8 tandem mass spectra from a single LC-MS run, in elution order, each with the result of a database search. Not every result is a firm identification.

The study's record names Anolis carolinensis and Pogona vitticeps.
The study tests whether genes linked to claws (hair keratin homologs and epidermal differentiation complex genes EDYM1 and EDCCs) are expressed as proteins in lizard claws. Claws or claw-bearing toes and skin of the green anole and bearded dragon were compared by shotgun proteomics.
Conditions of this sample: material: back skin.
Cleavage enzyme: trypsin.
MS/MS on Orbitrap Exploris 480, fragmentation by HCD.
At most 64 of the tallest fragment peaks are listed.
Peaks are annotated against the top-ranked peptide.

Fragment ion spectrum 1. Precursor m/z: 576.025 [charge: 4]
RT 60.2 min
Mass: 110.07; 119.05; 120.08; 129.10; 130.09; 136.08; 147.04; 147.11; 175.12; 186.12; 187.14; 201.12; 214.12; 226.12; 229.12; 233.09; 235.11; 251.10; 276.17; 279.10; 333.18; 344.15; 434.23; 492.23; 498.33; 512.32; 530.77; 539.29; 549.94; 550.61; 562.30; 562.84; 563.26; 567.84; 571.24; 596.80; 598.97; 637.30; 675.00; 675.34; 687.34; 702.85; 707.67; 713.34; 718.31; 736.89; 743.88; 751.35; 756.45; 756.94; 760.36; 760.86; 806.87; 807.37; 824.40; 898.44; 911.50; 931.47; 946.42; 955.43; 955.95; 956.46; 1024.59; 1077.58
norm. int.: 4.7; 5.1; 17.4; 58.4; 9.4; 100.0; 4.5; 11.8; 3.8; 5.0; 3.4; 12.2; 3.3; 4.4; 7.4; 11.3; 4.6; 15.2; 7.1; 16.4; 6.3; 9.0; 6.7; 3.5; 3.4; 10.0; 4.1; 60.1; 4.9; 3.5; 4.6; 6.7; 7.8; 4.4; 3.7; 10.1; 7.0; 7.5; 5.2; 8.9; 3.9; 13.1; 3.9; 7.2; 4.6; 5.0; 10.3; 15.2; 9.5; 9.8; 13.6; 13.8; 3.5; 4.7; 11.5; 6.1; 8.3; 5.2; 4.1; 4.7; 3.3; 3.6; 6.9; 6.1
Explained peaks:
* 147.11 = y1 +K
* 333.18 = y3 +GE
* 434.23 = y4 +T
* 1077.58 = y9
* 539.29 = y9++
* 596.80 = y10++ +D
* 702.85 = y12++ +PD
* 760.36 = y13++ +S[+27.9949]
* 824.40 = y14++ +K
* 549.94 = y14+++
* 598.97 = y15+++ +F
* 955.43 = y16++ +D
* 637.30 = y16+++
* 675.00 = y17+++ +L
* 713.34 = y18+++ +D
* 279.10 = b2 +YD
* 718.31 = b12++
* 129.10 = y1-H2O
* 130.09 = y1-NH3
* 530.77 = y9-NH3++
* 751.35 = y13-H2O++
* 251.10 = a2
* 201.12 = int(DL-CO)
* 229.12 = int(DL)
* 276.17 = int(FK)
* 344.15 = int(DLD)
* 120.08 = Imm-F
* 136.08 = Imm-Y
* 675.34 = y17+++ iso1
* 760.86 = y13++ iso1
Peptide matches:
  YDLDFKS[+27.9949]PDDPNRYITGEK (prob. 90%)
Explained intensity: 72%
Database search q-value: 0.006

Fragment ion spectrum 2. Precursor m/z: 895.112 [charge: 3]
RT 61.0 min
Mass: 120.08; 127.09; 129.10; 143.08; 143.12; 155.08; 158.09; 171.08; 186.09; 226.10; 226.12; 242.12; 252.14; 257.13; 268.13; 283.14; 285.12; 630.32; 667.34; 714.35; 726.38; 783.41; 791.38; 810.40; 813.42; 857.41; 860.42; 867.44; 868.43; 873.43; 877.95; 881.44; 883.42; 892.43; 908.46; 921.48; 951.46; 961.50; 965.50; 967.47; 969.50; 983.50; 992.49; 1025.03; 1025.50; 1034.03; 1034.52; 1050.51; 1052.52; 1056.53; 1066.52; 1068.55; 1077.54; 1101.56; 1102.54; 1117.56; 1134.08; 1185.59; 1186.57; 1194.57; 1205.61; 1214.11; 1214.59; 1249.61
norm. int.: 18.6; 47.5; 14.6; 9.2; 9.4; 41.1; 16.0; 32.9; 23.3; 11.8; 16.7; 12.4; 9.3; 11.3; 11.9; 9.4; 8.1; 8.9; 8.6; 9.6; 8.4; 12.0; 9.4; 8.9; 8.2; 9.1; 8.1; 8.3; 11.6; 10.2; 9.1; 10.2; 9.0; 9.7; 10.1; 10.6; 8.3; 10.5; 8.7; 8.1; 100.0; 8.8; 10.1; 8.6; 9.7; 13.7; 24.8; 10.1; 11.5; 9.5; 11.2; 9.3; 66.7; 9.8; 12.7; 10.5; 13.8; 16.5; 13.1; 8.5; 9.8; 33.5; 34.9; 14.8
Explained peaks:
* 1056.53 = y9
* 969.50 = y18++
* 1034.03 = y19++ +E
* 1077.54 = y20++ +S
* 1134.08 = y21++ +I
* 1185.59 = y22++ +C
* 1214.11 = y23++ +G
* 1249.61 = y24++ +A
* 186.09 = b2 +NA
* 257.13 = b3 +A
* 1025.03 = y19-H2O++
* 1025.50 = y19-NH3++
* 1068.55 = y20-H2O++
* 1205.61 = y23-NH3++
* 158.09 = a2
Peptide matches:
  NAAGCISEPSESTGPIIARDEIEAPR (prob. 90%)
Explained intensity: 36%

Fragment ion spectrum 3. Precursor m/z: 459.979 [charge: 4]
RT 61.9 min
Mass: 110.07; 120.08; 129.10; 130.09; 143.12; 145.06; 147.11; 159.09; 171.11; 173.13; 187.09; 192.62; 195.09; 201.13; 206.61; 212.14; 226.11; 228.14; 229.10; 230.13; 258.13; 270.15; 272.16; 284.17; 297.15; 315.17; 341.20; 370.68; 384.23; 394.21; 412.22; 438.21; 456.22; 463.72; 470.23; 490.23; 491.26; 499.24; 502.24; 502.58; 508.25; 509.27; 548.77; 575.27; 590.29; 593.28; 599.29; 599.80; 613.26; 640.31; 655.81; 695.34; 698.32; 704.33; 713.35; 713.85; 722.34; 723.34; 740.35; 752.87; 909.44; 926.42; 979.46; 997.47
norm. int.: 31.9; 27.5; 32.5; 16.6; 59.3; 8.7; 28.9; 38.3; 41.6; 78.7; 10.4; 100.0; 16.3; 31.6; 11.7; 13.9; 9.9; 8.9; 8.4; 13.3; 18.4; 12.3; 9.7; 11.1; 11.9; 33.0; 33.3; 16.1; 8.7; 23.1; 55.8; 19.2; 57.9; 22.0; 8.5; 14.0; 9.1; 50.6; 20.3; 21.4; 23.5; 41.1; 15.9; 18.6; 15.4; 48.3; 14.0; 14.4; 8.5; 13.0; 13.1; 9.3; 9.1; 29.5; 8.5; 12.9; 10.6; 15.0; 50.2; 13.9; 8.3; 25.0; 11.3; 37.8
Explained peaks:
* 147.11 = y1 +K
* 284.17 = y2 +H
* 341.20 = y3 +G
* 456.22 = y4 +N[+0.9840]
* 593.28 = y5 +H
* 740.35 = y6 +F
* 370.68 = y6++
* 926.42 = y7 +W
* 463.72 = y7++
* 997.47 = y8 +A
* 499.24 = y8++
* 548.77 = y9++ +V
* 599.29 = y10++ +T
* 713.35 = y12++ +PM
* 508.25 = y13+++ +P
* 171.11 = b2 +VA
* 228.14 = b3 +G
* 315.17 = b4 +S
* 412.22 = b5 +P
* 509.27 = b6 +P
* 640.31 = b7 +M
* 129.10 = y1-H2O
* 130.09 = y1-NH3
* 438.21 = y4-H2O
* 590.29 = y10-H2O++
* 655.81 = y11-H2O++
* 704.33 = y12-H2O++
* 752.87 = y13-H2O++
* 297.15 = b4-H2O
* 394.21 = b5-H2O
* 491.26 = b6-H2O
* 723.34 = b8-H2O
* 143.12 = a2
* 384.23 = a5
* 145.06 = int(GS)
* 173.13 = int(TV-CO)
* 195.09 = int(GH)
* 201.13 = int(TV)
* 229.10 = int(PM)
* 230.13 = int(AW-CO)
* 258.13 = int(AW)
* 272.16 = int(TVA)
* 110.07 = Imm-H
* 120.08 = Imm-F
* 159.09 = Imm-W
* 599.80 = y10++ iso1
* 713.85 = y12++ iso1
Peptide matches:
  VAGSPPMTVAWFHN[+0.9840]GHK (prob. 99%)
Explained intensity: 80%
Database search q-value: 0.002

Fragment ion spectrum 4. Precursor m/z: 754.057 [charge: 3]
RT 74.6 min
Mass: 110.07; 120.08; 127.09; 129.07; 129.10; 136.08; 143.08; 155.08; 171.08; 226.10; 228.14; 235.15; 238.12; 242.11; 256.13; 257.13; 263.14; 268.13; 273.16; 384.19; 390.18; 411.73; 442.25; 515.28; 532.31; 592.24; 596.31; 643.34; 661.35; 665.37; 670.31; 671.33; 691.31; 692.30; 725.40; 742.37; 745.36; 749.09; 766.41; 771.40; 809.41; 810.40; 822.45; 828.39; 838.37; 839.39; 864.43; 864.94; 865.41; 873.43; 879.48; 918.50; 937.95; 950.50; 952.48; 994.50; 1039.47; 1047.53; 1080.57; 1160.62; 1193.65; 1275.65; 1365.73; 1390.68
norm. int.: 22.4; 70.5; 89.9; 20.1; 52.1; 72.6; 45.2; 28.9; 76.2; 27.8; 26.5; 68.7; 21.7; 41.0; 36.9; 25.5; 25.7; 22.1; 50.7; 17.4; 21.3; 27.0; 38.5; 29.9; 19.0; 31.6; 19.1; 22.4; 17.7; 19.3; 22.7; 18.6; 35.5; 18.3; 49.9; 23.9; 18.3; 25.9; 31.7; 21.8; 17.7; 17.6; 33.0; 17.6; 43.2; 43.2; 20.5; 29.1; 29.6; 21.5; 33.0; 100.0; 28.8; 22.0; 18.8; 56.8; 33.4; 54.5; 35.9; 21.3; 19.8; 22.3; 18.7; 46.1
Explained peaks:
* 532.31 = y4
* 661.35 = y5 +E
* 918.50 = y8 +GSL
* 1047.53 = y9 +E
* 1160.62 = y10 +L
* 1275.65 = y11 +D
* 1390.68 = y12 +D
* 809.41 = y14++ +QV
* 873.43 = y15++ +Q
* 937.95 = y16++ +E
* 994.50 = y17++ +L
* 273.16 = b2 +TK[+43.0058]
* 515.28 = b4 +LE
* 643.34 = b5 +Q
* 771.40 = b6 +Q
* 129.10 = y1-H2O
* 864.43 = y15-H2O++
* 256.13 = b2-NH3
* 864.94 = y15-H2O++ iso1
Peptide matches:
  TK[+43.0058]LEQQVDDLEGSLEQEKK (prob. 90%)
Explained intensity: 31%

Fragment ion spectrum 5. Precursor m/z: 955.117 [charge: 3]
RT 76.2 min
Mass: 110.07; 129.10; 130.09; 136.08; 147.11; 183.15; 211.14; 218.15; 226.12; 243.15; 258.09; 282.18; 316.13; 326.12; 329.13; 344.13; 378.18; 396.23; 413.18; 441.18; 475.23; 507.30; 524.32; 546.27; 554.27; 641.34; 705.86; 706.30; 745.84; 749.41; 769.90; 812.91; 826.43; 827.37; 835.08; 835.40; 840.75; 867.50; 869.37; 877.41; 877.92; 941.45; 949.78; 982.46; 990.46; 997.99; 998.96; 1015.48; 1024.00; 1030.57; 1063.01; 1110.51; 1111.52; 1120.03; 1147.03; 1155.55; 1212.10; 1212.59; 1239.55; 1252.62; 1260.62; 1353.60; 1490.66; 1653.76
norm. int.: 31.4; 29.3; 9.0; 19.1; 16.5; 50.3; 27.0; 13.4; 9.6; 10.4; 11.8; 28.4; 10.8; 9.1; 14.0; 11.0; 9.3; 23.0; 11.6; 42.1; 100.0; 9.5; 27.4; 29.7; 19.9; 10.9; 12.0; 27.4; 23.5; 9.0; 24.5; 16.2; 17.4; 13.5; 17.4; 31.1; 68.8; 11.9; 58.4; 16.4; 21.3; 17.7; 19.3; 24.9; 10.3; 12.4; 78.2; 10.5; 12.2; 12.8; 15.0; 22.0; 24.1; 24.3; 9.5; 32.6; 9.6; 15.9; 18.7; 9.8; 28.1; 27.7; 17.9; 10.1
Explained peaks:
* 147.11 = y1 +K
* 218.15 = y2 +A
* 378.18 = y3 +C[+57.0215]
* 475.23 = y4 +P
* 546.27 = y5 +A
* 706.30 = y6 +C[+57.0215]
* 869.37 = y7 +Y
* 982.46 = y8 +I
* 1110.51 = y9 +Q
* 1239.55 = y10 +E
* 1353.60 = y11 +N
* 1490.66 = y12 +H
* 745.84 = y12++
* 827.37 = y13++ +Y
* 998.96 = y16++ +PFV
* 1063.01 = y17++ +K
* 1120.03 = y18++ +N
* 1155.55 = y19++ +A
* 1212.10 = y20++ +L
* 1260.62 = y21++ +P
* 344.13 = b3 +C[+39.9949]SI
* 441.18 = b4 +P
* 554.27 = b5 +L
* 812.91 = b14++
* 941.45 = b16++ +EQ
* 997.99 = b17++ +I
* 129.10 = y1-H2O
* 130.09 = y1-NH3
* 990.46 = y16-NH3++
* 1111.52 = y18-NH3++
* 1147.03 = y19-NH3++
* 326.12 = b3-H2O
* 316.13 = a3
* 413.18 = a4
* 183.15 = int(IP-CO)
* 211.14 = int(IP)
* 243.15 = int(NK)
* 258.09 = int(PC[+57.0215])
* 282.18 = int(PLA)
* 329.13 = int(C[+57.0215]AP)
* 396.23 = int(PLAN)
* 524.32 = int(PLANK)
* 110.07 = Imm-H
* 136.08 = Imm-Y
* 1212.59 = y20++ iso1
Peptide matches:
  C[+39.9949]SIPLANKPFVYHNEQIYC[+57.0215]APC[+57.0215]AK (prob. 70%)
  something else (prob. 30%)

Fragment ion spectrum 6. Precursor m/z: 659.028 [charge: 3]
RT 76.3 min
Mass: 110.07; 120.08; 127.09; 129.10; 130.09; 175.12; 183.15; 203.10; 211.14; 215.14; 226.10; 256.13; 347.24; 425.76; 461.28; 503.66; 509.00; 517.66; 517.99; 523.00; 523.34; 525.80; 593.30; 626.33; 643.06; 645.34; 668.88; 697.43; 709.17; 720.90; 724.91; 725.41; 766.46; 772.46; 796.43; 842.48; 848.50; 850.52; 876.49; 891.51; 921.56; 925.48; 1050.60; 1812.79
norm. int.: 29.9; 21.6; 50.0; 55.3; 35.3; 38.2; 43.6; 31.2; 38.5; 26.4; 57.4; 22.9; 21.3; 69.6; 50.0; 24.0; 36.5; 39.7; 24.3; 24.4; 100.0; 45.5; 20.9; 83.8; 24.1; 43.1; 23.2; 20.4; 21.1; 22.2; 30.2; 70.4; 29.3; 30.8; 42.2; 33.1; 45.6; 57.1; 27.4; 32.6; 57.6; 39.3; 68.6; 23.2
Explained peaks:
* 626.33 = y6
* 796.43 = y8 +AV
* 925.48 = y9 +E
* 211.14 = b2 +[+26.0157]-LA
* 850.52 = b7
* 425.76 = b7++
* 921.56 = b8 +A
* 461.28 = b8++
* 1050.60 = b9 +E
* 525.80 = b9++
* 129.10 = y1-H2O
* 130.09 = y1-NH3
* 183.15 = a2
* 110.07 = Imm-H
Peptide matches:
  [+26.0157]-LAIRLQEAEEAVEAAHAK (prob. 35%)
  something else (prob. 65%)

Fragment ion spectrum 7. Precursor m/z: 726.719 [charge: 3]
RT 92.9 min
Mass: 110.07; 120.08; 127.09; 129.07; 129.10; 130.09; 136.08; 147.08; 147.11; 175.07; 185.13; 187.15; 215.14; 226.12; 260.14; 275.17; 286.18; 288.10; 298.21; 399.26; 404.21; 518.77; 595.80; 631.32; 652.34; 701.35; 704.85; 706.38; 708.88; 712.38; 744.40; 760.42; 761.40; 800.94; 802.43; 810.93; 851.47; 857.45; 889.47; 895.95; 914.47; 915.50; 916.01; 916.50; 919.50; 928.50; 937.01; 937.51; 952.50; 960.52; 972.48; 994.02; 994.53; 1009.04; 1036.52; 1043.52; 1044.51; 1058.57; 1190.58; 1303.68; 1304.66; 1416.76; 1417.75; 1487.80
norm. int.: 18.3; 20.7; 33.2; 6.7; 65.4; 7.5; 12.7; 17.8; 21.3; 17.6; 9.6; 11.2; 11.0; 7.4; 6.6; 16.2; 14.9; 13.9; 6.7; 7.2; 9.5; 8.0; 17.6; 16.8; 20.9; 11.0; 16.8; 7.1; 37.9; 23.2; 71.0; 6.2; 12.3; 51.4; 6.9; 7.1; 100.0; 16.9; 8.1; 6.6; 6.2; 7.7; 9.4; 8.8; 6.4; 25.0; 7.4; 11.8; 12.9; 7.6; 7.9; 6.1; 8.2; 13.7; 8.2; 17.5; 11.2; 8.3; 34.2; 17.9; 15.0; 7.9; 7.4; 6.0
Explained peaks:
* 147.11 = y1 +K
* 275.17 = y3 +GA
* 404.21 = y4 +E
* 701.35 = y7 +PAE
* 857.45 = y8 +R
* 972.48 = y9 +D
* 1043.52 = y10 +A
* 1190.58 = y11 +F
* 595.80 = y11++
* 1303.68 = y12 +L
* 652.34 = y12++
* 1416.76 = y13 +L
* 708.88 = y13++
* 1487.80 = y14 +A
* 744.40 = y14++
* 800.94 = y15++ +L
* 851.47 = y16++ +T
* 937.01 = y17++ +K[+43.0058]
* 175.07 = b2 +SS
* 952.50 = b17++
* 129.10 = y1-H2O
* 130.09 = y1-NH3
* 928.50 = y17-NH3++
* 994.02 = y18-NH3++
* 288.10 = b3-H2O
* 1304.66 = b12-NH3
* 147.08 = a2
* 129.07 = int(GA)
* 185.13 = int(LA)
* 187.15 = int(TL-CO)
* 215.14 = int(TL)
* 286.18 = int(TLA)
* 298.21 = int(LAL)
* 399.26 = int(TLAL)
* 120.08 = Imm-F
* 937.51 = y17++ iso1
* 994.53 = y18-NH3++ iso1
Peptide matches:
  SSMK[+43.0058]TLALLFADRPAEEGAK (prob. 90%)
Explained intensity: 72%
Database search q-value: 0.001

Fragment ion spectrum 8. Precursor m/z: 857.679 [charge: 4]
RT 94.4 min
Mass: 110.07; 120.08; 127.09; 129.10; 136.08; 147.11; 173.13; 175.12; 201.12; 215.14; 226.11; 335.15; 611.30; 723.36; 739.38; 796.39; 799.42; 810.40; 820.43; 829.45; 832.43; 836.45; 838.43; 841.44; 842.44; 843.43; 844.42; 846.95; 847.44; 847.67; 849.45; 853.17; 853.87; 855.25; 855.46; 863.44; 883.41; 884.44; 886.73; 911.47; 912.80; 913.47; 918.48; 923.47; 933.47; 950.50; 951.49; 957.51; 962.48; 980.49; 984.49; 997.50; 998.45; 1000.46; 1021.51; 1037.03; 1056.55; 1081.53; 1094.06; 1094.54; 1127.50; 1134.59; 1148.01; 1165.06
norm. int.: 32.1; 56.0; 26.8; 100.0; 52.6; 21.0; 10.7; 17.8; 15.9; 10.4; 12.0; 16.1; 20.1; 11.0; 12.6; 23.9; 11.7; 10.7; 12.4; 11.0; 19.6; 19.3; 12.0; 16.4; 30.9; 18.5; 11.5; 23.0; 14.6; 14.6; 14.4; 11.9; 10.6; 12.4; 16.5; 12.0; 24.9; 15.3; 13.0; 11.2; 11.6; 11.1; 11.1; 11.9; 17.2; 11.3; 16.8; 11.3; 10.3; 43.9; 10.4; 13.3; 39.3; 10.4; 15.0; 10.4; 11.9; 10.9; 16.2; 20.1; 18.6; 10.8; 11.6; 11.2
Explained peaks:
* 175.12 = y1 +R
* 335.15 = y2 +C[+57.0215]
* 611.30 = y4 +YI
* 796.39 = y6 +GQ
* 883.41 = y7 +S
* 998.45 = y8 +D
* 1127.50 = y9 +E
* 841.44 = b14++
* 980.49 = b16++ +YD
* 1037.03 = b17++ +L
* 1094.54 = b18++ +N[+0.9840]
* 832.43 = b14-H2O++
* 853.17 = precursor-H2O++++
* 120.08 = Imm-F
* 136.08 = Imm-Y
Peptide matches:
  FKMVEDGDLYRLTIYDLN[+0.9840]LEDSGQYIC[+57.0215]R (prob. 55%)
  FKMVEDGDLYRLTIYDLNLEDSGQYIC[+57.0215]R picked at isotope +1 (prob. 30%)
A deamidated peptide is hard to tell from a heavier isotope of the unmodified one.